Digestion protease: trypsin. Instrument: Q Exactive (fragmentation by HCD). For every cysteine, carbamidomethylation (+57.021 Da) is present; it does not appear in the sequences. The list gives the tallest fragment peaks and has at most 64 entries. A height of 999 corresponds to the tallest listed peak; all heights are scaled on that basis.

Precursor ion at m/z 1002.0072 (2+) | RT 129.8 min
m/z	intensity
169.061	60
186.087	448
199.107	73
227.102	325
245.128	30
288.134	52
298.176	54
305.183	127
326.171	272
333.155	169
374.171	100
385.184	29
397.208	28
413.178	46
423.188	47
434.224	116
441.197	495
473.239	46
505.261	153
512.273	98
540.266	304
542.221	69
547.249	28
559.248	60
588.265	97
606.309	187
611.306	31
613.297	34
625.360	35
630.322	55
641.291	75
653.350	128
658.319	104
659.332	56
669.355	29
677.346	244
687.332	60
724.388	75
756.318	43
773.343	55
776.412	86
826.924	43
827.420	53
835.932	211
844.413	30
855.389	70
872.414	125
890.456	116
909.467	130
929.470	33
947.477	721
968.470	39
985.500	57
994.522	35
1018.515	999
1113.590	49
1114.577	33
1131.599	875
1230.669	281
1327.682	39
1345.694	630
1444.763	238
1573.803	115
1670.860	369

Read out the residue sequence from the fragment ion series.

Neutral precursor mass: 2002.000 Da, from m/z 1002.0072 at charge 2+.

y ions in order from the C-terminus, measured from water plus a proton (19.018):
y ion 305.183: +286.165 = an open gap
y ion 434.224: +129.041 = E
y ion 505.261: +71.037 = A
y ion 606.309: +101.048 = T
y ion 677.346: +71.037 = A
y ion 776.412: +99.066 = V
y ion 890.456: +114.044 = N
y ion 947.477: +57.021 = G
y ion 1018.515: +71.038 = A
y ion 1131.599: +113.084 = L/I
y ion 1230.669: +99.070 = V
y ion 1345.694: +115.025 = D
y ion 1444.763: +99.069 = V
y ion 1573.803: +129.040 = E
y ion 1670.860: +97.057 = P
What remains between the final y ion and the whole peptide (MH+)? 332.15 = an open gap

b series, N-terminal residue first, counted from a proton (1.007):
b2 186.087: +185.080 = a mass that would fit A + N, or G + Q
b3 333.155: +147.068 = F
b5 559.248: +226.093 = a mass that would fit E + P
b6 658.319: +99.071 = V
b7 773.343: +115.024 = D
b8 872.414: +99.071 = V
b9 985.500: +113.086 = L/I

Partial sequence: {185.080}FPEVDVLAGNVATAE{286.165}. Each L may be isoleucine.

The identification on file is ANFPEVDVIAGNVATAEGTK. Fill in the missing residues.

Gap 185.080 -> AN (185.080)
Gap 286.165 -> GTK (286.164)
Peptide mass: 2002.001 Da (calculated).

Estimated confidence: 99%
Matched peaks: b_2-NH3 (169.061) | b_2 (186.087) | internal PE-CO (199.107) | internal PE (227.102) | internal FP (245.128) | y_3 (305.183) | internal PEV (326.171) | b_3 (333.155) | internal FPE (374.171) | b_4-NH3 (413.178) | y_4 (434.224) | internal PEVD (441.197) | internal FPEV (473.239) | y_5 (505.261) | internal PEVDV (540.266) | b_5-NH3 (542.221) | b_5 (559.248) | y_6 (606.309) | a_6 (630.322) | b_6-NH3 (641.291) | internal PEVDVI (653.350) | b_6 (658.319) | y_7-H2O (659.332) | y_7 (677.346) | b_7-NH3 (756.318) | b_7 (773.343) | y_8 (776.412) | y_17-H2O(2+) (826.924) | y_17-NH3(2+) (827.420) | y_17(2+) (835.932) | a_8 (844.413) | b_8-NH3 (855.389) | b_8 (872.414) | y_9 (890.456) | y_18(2+) (909.467) | y_10-H2O (929.470) | y_10 (947.477) | b_9-NH3 (968.470) | b_9 (985.500) | y_11 (1018.515) | y_12-H2O (1113.590) | y_12-NH3 (1114.577) | y_12 (1131.599) | y_13 (1230.669) | y_14-H2O (1327.682) | y_14 (1345.694) | y_15 (1444.763) | y_16 (1573.803) | y_17 (1670.860)